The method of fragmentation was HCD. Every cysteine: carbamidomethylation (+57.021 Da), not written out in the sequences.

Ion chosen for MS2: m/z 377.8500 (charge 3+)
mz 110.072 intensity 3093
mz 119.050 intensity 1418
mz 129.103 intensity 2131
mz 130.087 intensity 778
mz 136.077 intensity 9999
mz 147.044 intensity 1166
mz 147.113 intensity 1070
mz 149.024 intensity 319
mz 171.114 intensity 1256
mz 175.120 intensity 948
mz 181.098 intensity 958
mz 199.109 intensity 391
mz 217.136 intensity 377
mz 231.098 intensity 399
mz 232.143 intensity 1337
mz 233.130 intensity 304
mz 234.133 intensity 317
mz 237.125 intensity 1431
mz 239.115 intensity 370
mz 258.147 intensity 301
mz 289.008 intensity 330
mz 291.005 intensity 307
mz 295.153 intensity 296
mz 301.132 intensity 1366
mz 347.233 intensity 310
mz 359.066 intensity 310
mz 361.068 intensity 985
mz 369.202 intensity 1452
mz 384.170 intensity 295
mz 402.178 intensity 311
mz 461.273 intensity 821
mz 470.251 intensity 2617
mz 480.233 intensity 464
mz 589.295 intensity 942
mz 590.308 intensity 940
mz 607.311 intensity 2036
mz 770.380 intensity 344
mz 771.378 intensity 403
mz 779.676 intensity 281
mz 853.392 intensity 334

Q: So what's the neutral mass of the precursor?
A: Multiplying (m/z − 1.00728) by 3 gives a neutral mass of 1130.528 Da.

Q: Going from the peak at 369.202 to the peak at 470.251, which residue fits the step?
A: The residue mass of threonine (T) is 101.048, which matches the gap of 101.049.

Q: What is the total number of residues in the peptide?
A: It has 9 residues.

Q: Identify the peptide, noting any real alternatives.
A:
#1 YPTYHTHGR [0.99]

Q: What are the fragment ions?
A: immonium H (110.072) | immonium Y (136.077) | internal-PT-CO (171.114) | y1 (175.120) | internal-PT-H2O (181.098) | internal-PT (199.109) | y2 (232.143) | a2 (233.130) | internal-HT (239.115) | y5-H2O^2+ (295.153) | internal-YH (301.132) | y3 (369.202) | internal-TYH-H2O (384.170) | internal-TYH (402.178) | y4 (470.251) | y5-H2O (589.295) | y5 (607.311) | y6 (770.380)